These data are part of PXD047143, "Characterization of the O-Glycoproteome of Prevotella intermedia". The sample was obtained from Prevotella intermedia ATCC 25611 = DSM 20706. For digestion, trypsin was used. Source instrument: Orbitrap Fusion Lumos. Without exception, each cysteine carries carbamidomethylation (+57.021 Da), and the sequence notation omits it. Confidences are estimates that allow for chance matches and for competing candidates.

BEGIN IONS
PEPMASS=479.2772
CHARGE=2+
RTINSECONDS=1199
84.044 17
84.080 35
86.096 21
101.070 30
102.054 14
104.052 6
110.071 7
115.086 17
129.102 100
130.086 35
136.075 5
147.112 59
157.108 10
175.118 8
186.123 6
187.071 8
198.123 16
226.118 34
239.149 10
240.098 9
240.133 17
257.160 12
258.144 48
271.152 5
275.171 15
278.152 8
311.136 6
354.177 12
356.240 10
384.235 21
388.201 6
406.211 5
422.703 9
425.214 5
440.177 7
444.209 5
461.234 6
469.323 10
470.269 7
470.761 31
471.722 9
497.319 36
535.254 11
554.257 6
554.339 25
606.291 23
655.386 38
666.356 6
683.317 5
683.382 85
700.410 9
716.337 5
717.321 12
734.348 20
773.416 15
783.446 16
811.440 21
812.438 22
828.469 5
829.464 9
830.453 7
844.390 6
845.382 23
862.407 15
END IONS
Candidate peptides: {"RNILGEQK": 0.99}
Formula: C40H72N14O13; Monoisotopic mass: 956.5403 Da; Intensity explained: 66%; Cleavages seen: 6 of 7; Precursor neutral mass: 956.540 Da
Labelled peaks: immonium E-H2O (84.04) | immonium K-NH3 (84.08) | immonium L/I (86.10) | immonium Q (101.07) | immonium E (102.05) | y1-H2O (129.10) | y1-NH3 (130.09) | y1 (147.11) | int(GE) (187.07) | y2-H2O (257.16) | y2-NH3 (258.14) | b2 (271.15) | y2 (275.17) | a3 (356.24) | b3 (384.24) | y4-NH3 (444.21) | y4 (461.23) | a4 (469.32) | precursor-H2O++ (470.27) | precursor-NH3++ (470.76) | b4 (497.32) | b5 (554.34) | a6 (655.39) | b6-NH3 (666.36) | b6 (683.38) | a7 (783.45) | b7 (811.44) | b7 13C (812.44)